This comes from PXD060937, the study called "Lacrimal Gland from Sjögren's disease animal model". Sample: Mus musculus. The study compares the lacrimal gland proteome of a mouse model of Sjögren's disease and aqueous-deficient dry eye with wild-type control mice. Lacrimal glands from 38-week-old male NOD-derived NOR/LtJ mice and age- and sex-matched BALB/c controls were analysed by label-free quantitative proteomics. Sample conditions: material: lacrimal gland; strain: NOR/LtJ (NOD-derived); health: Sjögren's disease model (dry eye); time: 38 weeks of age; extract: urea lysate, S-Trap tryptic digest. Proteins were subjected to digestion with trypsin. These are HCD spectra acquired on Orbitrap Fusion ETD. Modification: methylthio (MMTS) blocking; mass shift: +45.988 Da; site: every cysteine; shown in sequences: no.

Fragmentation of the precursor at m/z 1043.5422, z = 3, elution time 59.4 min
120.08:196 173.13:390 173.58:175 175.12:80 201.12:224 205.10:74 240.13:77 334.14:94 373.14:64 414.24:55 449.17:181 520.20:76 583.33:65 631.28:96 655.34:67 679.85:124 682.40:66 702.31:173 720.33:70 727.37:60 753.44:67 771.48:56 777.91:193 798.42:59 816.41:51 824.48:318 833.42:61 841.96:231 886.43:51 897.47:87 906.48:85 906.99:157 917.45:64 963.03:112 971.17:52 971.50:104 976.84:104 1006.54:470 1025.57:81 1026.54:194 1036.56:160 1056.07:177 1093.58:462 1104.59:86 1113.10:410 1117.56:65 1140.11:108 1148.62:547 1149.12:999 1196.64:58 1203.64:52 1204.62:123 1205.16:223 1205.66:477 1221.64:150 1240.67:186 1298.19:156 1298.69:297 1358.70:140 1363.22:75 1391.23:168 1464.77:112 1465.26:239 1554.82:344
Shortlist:
1) SIFGEDALANVSIEKPVHQGPDAAVTGHIR (99%)
Modified residues: none
Molecular formula: C137H218N40O44
Bonds covered: 22 of 29
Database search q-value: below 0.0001
Organism: Mus musculus
Measured neutral mass: 3127.605 Da
Order not shown by the fragments: S1-I2, G4-E5, P16-V17, P21-D22, T26-I29
Assigned peaks: imm. F = 120.08, a2 = 173.13, y1 = 175.12, b2 = 201.12, FG internal = 205.10, FGE internal = 334.14, GEDA internal = 373.14, NVSI internal = 414.24, FGED internal = 449.17, y5 = 583.33, b6-H2O = 631.28, y13++ = 679.85, y6 = 682.40, b7-H2O = 702.31, b7 = 720.33, y7 = 753.44, y15++ = 777.91, y8 = 824.48, y16++ = 841.96, b9-H2O = 886.43, y17-H2O++ = 897.47, y17++ = 906.48, y17++ iso1 = 906.99, y18++ = 963.03, y28+++ = 976.84, y19++ = 1006.54, y10 = 1036.56, y20++ = 1056.07, y11 = 1093.58, y21-NH3++ = 1104.59, y21++ = 1113.10, b11 = 1117.56, y22-NH3++ = 1140.11, y22++ = 1148.62, y22++ iso1 = 1149.12, y23-NH3++ = 1196.64, y12-H2O = 1203.64, y12-NH3 = 1204.62, y23++ = 1205.16, y23++ iso1 = 1205.66, y12 = 1221.64, y24++ = 1240.67, y25++ = 1298.19, y25++ iso1 = 1298.69, y13 = 1358.70, y27++ = 1391.23, y28++ = 1464.77, y28++ iso1 = 1465.26, y15 = 1554.82